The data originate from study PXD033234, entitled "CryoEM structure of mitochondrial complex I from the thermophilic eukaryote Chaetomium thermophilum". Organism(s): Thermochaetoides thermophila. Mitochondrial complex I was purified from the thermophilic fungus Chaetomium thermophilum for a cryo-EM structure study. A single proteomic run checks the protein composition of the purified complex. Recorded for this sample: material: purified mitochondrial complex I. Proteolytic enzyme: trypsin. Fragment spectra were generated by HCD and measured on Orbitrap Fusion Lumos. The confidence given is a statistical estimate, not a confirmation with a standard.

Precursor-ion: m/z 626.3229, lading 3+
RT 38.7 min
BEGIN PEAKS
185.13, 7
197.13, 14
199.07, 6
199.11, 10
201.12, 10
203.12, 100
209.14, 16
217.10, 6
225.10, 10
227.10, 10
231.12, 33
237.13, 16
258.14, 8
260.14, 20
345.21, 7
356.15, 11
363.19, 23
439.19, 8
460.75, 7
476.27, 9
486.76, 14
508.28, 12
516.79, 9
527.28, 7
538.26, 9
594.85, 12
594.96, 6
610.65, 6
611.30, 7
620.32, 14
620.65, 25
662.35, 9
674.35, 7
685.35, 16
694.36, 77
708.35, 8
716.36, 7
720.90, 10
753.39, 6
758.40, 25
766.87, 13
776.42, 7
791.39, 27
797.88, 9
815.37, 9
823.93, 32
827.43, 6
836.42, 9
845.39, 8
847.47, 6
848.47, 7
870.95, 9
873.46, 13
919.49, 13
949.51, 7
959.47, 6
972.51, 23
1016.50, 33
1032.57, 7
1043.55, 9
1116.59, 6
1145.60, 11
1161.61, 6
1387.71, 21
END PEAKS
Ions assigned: 363.19 is y3, 476.27 is y4, 662.35 is y5, 791.39 is y6, 919.49 is y7, 1032.57 is y8, 516.79 is y8^2, 1161.61 is y9, 1387.71 is y11, 694.36 is y11^2, 758.40 is y12^2, 823.93 is y13^2, 873.46 is y14^2, 231.12 is b2, 716.36 is b6, 845.39 is b7, 258.14 is y2-H2O, 508.28 is y8-NH3^2, 685.35 is y11-H2O^2, 203.12 is a2, 620.32 is p-H2O^3, 620.65 is p-NH3^3, 199.11 is internal-PE-CO, 201.12 is internal-IS, 227.10 is internal-PE, 260.14 is internal-MK, 356.15 is internal-PEE
Peptide: MVMKPEELKEWISEK (confidence 0.99)
Mods: none | Elemental formula: C84H137N19O25S2 | Monoisotopic mass: 1875.9474 Da | Share of listed intensity explained: 61% | Cleavages seen: 11 of 14 | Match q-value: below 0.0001 | From protein: threonine--tRNA ligase (CTHT_0060580, G0SF27) | Species: Chaetomium thermophilum | Measured neutral mass: 1875.947 Da | Order not fixed by the main ion series: P5-E6, S13-K15